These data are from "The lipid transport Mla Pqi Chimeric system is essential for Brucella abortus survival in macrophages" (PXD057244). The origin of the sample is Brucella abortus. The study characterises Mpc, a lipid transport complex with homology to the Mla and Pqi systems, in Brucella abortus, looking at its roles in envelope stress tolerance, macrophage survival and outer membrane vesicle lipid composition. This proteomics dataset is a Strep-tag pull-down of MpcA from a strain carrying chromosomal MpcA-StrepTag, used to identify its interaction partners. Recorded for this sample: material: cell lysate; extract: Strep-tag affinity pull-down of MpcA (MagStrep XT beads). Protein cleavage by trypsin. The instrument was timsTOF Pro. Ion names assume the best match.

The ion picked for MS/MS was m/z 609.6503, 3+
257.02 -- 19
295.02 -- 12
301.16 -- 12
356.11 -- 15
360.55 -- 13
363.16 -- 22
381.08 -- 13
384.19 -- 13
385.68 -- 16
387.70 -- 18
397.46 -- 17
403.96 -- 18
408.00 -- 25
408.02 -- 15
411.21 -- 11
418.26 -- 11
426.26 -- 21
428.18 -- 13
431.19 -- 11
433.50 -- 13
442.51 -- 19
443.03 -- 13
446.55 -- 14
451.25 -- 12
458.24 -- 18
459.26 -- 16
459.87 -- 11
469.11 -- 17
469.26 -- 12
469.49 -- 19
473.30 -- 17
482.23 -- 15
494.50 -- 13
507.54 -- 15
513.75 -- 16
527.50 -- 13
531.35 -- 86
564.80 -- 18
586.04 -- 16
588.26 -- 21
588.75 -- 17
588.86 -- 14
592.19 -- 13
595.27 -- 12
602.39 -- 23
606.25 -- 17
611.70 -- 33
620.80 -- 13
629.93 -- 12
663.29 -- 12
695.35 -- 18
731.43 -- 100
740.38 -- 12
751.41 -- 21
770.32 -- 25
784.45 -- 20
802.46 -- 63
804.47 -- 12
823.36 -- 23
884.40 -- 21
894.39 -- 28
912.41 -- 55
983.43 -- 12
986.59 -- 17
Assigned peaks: 418.26: y4, 428.18: int PSDQ, 531.35: y5, 602.39: y6, 731.43: y7, 770.32: b8, 784.45: y8-H2O, 802.46: y8, 823.36: b9-H2O, 894.39: b10-H2O, 912.41: b10, 986.59: y10
Match: VGGPSDQEAALAEAIATVK - 90%
Mods: none
Calculated mass: 1825.9422 Da
Precursor error: -7.2 ppm
Explained intensity: 36%
Backbone bonds with an ion: 8 of 18
Protein: Thioredoxin (trx-2, Q579B4)
Observed mass: 1825.929 Da
Order taken from the database: V1-E8, A16-K19